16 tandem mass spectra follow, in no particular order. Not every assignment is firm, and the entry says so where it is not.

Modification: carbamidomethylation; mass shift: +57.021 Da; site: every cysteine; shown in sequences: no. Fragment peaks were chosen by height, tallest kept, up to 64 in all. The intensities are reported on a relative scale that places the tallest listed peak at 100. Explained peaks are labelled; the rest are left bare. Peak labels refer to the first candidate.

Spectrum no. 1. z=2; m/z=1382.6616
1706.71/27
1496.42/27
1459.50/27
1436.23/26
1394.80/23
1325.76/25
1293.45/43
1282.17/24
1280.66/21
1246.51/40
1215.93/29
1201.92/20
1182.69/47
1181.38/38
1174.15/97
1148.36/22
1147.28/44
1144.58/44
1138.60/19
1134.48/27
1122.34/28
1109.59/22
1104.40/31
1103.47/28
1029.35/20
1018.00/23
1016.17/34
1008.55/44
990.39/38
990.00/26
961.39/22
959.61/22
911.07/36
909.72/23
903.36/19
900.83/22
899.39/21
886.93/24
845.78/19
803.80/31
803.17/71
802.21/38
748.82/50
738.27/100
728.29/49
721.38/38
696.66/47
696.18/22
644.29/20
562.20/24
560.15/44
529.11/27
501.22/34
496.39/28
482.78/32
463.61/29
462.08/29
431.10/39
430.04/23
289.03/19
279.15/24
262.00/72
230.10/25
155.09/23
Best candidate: not identified
Measured neutral mass: 2763.309 Da

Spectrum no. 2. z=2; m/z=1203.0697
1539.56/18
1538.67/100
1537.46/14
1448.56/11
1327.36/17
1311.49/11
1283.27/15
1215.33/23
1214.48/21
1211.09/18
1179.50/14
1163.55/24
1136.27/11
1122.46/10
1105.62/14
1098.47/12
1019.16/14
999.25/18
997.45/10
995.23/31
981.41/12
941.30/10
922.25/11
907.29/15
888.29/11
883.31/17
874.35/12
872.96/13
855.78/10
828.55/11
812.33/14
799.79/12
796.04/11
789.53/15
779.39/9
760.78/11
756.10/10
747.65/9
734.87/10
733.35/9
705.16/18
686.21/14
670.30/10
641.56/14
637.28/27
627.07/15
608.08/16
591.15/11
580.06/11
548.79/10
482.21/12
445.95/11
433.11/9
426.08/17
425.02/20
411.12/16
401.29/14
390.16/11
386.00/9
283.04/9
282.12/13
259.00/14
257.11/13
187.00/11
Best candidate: not identified
Measured neutral mass: 2404.125 Da

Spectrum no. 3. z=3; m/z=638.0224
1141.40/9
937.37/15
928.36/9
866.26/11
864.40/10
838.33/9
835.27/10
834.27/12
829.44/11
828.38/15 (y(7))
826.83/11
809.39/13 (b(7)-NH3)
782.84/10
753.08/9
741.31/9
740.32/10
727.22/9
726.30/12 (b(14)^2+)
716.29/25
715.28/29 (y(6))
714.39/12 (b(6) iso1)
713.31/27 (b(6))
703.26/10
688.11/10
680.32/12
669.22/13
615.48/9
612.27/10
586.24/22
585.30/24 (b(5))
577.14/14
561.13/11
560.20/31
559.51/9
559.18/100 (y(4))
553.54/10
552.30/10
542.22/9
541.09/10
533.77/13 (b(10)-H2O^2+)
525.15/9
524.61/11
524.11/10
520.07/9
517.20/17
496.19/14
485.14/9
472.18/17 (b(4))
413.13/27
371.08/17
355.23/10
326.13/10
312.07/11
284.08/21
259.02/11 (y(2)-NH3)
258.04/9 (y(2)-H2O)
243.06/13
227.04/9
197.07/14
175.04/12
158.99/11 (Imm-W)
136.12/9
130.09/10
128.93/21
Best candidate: KTEIIQLGNSLGVPWEK [0.98]
Elemental formula: C87H142N22O26
Intensity explained: 32%
Bonds covered: 7 of 16
Measured neutral mass: 1911.045 Da

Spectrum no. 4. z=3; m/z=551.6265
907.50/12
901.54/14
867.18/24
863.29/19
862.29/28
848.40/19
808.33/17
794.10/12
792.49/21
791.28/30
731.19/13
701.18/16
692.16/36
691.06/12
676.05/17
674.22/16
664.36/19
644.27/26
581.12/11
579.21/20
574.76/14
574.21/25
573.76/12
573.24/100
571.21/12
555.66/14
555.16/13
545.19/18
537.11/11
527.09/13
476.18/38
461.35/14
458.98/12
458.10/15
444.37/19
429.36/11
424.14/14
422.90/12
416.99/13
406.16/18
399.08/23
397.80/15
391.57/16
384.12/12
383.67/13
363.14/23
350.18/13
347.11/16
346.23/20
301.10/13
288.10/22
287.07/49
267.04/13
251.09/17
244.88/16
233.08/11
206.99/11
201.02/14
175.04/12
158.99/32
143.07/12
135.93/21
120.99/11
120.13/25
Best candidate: no peptide assigned
Measured neutral mass: 1651.858 Da

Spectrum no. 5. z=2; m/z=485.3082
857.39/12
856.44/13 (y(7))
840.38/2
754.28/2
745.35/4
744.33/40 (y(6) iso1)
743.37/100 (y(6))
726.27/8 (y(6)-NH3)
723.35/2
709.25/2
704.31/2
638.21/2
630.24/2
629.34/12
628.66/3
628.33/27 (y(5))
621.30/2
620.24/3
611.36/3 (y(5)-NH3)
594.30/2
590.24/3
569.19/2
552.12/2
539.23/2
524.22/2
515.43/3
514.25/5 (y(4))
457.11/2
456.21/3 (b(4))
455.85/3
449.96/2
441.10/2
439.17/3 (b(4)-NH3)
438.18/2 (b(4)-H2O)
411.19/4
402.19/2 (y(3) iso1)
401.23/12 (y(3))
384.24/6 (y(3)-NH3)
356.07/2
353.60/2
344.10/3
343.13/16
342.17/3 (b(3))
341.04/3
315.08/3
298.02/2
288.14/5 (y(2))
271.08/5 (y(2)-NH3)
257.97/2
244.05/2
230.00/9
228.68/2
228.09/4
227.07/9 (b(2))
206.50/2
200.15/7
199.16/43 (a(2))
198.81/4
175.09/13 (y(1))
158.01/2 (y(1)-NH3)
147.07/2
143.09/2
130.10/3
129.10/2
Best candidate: LIDNILLR [0.98]
Elemental formula: C44H80N12O12
Intensity explained: 67%
Bonds covered: 7 of 7
Measured neutral mass: 968.602 Da

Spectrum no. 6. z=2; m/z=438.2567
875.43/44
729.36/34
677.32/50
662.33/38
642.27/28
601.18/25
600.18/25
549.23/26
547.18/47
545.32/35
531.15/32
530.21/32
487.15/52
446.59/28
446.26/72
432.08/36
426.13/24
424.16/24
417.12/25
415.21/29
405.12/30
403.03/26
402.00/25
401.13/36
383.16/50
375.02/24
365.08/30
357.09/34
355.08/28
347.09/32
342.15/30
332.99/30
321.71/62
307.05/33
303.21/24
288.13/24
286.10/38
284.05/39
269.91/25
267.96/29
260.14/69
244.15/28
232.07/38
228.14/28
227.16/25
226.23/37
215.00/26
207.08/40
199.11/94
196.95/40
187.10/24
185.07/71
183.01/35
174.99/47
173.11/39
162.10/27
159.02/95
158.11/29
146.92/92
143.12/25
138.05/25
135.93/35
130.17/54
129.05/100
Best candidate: none found
Measured neutral mass: 874.499 Da

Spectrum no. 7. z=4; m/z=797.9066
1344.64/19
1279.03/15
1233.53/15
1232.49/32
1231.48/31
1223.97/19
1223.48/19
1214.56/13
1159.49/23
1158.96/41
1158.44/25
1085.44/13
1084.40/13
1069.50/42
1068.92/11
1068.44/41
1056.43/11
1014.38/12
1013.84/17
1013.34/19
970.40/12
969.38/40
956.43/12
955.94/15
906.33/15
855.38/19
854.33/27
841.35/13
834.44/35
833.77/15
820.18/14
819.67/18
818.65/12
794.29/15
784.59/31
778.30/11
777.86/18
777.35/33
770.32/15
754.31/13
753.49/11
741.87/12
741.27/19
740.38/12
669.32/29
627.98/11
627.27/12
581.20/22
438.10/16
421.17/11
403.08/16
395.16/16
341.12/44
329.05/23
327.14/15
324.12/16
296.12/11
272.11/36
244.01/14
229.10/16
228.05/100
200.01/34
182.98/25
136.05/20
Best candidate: no confident match
Measured neutral mass: 3187.597 Da

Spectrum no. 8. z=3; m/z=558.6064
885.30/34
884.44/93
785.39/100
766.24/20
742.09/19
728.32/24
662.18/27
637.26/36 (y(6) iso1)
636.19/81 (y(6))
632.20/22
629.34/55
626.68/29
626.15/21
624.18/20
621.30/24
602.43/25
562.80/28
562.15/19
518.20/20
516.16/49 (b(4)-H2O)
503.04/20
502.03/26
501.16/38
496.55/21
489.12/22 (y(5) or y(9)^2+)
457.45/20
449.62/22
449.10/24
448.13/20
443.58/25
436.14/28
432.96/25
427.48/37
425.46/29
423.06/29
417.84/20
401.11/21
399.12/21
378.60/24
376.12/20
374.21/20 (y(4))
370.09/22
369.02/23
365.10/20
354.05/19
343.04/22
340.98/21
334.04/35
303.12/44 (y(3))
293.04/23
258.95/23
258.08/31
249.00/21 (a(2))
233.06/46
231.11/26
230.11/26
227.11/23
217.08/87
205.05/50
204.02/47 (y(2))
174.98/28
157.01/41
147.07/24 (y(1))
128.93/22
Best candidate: EFEQYDIIFDAVGK [0.90]
Elemental formula: C78H112N16O25
Intensity explained: 17%
Bonds covered: 5 of 13
Measured neutral mass: 1672.797 Da

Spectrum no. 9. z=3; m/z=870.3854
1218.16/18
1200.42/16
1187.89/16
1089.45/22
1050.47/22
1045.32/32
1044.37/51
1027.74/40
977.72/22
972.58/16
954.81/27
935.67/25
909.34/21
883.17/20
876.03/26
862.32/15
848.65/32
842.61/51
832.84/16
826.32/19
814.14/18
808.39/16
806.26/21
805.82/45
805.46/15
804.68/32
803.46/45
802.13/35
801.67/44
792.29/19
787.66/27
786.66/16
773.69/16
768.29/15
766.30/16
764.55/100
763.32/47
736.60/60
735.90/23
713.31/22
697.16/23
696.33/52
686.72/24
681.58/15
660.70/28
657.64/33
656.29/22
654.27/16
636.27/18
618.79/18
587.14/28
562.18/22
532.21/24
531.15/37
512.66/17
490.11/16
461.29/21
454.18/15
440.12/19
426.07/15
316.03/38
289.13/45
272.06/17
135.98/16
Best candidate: not identified
Measured neutral mass: 2608.134 Da

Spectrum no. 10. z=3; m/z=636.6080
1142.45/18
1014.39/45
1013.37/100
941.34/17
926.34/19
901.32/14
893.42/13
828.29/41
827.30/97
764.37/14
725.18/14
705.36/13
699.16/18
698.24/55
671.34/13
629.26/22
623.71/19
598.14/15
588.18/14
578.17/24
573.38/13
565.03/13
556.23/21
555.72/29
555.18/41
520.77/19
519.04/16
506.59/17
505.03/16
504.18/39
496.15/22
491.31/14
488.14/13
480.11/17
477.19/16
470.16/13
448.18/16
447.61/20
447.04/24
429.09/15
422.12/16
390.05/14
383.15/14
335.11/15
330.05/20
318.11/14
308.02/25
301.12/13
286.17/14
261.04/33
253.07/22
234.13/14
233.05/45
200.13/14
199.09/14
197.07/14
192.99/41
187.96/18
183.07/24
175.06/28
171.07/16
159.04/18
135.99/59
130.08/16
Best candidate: no peptide assigned
Measured neutral mass: 1906.802 Da

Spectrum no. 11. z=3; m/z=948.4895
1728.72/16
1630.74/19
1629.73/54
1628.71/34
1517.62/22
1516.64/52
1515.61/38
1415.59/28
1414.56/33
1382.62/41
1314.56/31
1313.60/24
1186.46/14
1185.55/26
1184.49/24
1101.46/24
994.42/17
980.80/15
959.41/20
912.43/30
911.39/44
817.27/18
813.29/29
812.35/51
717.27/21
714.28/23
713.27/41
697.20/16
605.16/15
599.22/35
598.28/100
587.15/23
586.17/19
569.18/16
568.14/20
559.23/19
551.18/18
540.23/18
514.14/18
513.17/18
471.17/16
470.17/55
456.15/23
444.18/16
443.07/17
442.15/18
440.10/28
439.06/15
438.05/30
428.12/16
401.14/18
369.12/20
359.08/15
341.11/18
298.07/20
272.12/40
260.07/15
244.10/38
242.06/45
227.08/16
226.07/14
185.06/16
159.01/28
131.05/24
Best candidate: none found
Measured neutral mass: 2842.447 Da

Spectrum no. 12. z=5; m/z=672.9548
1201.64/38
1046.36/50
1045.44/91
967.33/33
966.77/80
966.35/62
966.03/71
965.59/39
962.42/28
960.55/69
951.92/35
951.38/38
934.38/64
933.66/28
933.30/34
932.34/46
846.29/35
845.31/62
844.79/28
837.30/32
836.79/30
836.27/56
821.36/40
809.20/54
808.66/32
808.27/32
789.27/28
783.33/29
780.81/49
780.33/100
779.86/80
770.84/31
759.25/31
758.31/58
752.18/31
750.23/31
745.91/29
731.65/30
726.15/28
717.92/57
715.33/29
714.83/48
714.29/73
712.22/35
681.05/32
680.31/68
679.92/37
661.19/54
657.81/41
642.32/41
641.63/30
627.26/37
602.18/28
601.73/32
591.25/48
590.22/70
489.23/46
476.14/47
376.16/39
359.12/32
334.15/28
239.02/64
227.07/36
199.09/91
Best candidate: not identified
Measured neutral mass: 3359.738 Da

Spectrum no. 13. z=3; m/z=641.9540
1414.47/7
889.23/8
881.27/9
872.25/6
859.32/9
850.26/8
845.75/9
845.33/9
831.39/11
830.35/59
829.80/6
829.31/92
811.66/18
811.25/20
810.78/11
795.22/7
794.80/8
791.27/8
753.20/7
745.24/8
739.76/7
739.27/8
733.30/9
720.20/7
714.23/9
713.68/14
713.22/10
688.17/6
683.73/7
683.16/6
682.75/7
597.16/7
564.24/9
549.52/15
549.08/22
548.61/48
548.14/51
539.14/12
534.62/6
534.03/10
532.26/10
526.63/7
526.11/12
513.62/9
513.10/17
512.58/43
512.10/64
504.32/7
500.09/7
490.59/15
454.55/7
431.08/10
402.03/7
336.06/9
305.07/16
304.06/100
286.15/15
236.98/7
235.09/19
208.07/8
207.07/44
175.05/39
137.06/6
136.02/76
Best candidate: unidentified
Measured neutral mass: 1922.840 Da

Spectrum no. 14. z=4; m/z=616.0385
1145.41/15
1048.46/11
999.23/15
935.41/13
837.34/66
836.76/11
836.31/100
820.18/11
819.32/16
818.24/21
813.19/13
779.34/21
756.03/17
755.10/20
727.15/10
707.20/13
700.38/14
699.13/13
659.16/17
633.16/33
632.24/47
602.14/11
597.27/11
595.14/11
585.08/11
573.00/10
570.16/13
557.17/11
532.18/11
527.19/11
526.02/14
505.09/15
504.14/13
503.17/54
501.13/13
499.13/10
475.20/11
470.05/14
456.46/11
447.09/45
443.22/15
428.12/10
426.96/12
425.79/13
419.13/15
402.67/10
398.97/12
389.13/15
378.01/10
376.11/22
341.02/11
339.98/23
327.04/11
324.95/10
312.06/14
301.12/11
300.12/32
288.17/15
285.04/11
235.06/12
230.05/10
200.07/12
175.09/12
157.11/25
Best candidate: unknown
Measured neutral mass: 2460.125 Da

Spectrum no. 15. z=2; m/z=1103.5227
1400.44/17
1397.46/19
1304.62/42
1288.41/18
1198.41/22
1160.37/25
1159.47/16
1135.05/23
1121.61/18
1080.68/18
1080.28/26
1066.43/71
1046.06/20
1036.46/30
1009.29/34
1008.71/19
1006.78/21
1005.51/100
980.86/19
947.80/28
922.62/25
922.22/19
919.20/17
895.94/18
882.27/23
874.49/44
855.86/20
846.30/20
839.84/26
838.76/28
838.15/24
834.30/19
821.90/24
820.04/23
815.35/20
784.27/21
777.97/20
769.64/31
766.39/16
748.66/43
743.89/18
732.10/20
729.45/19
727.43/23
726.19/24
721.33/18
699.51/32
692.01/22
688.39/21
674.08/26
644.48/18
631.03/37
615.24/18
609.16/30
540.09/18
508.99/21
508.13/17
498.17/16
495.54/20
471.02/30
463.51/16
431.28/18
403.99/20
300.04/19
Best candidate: not identified
Measured neutral mass: 2205.031 Da

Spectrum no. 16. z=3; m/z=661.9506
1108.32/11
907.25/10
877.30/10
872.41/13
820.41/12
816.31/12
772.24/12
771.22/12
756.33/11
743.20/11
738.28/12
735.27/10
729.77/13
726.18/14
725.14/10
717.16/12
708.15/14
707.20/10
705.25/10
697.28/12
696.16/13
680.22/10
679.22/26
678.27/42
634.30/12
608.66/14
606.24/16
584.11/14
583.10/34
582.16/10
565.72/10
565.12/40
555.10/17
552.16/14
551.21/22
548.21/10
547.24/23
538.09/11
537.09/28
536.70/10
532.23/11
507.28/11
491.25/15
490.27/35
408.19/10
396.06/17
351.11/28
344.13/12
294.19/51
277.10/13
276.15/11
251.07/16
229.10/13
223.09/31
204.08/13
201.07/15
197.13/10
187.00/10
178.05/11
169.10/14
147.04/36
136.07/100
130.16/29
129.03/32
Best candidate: unassigned
Measured neutral mass: 1982.830 Da

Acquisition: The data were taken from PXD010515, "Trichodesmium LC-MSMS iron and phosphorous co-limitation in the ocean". The sample was sourced from Trichodesmium erythraeum IMS101. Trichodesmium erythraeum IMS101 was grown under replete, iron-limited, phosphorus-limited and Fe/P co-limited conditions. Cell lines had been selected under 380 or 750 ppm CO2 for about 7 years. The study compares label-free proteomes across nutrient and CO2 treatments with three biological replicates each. Sample details: strain: IMS101. The protease here was trypsin. MS instrument: Orbitrap Fusion. Fragments were measured at unit resolution, so match them within 0.5 m/z.